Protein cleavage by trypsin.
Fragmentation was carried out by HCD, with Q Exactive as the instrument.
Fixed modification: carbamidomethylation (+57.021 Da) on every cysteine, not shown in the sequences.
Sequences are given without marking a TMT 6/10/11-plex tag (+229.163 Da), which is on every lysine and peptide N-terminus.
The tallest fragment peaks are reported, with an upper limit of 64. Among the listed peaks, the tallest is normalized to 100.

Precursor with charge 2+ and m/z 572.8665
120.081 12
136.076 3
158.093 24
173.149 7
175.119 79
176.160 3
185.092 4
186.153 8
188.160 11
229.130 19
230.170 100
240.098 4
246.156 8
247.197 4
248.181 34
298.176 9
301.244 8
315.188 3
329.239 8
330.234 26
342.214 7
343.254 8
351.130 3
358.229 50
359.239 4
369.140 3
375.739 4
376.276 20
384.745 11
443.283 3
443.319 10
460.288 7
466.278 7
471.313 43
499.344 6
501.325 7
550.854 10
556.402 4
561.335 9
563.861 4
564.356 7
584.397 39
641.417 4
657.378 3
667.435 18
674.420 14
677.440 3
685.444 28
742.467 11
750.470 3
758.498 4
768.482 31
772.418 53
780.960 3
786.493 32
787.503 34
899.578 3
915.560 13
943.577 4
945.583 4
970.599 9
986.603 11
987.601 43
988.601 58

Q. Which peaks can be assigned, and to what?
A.
158.093 → y1-NH3
175.119 → y1
229.130 → y2-NH3
230.170 → tag ion
246.156 → y2
330.234 → a1
342.214 → y3-NH3
358.229 → b1
359.239 → y3
443.319 → a2
460.288 → y4
471.313 → b2
556.402 → a3
561.335 → y5
563.861 → precursor-H2O^2
564.356 → precursor-NH3^2
584.397 → b3
667.435 → b4-H2O
674.420 → y6
685.444 → b4
758.498 → a5
768.482 → b5-H2O
786.493 → b5
787.503 → y7
899.578 → b6

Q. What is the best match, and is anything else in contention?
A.
* QLLTTIAR: 99%

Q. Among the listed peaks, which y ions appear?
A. y1, y2, y3, y4, y5, y6 and y7.

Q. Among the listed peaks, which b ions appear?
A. b1, b2, b3, b4, b5 and b6.

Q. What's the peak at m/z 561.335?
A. The annotation at m/z 561.335 is y5, which stands for the last 5 residues (TTIAR), charge 1+.

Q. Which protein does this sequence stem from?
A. Alpha-actinin-1 (ACTN1, P12814), residues 719 to 726 (not unique: other genes encoding it, 1).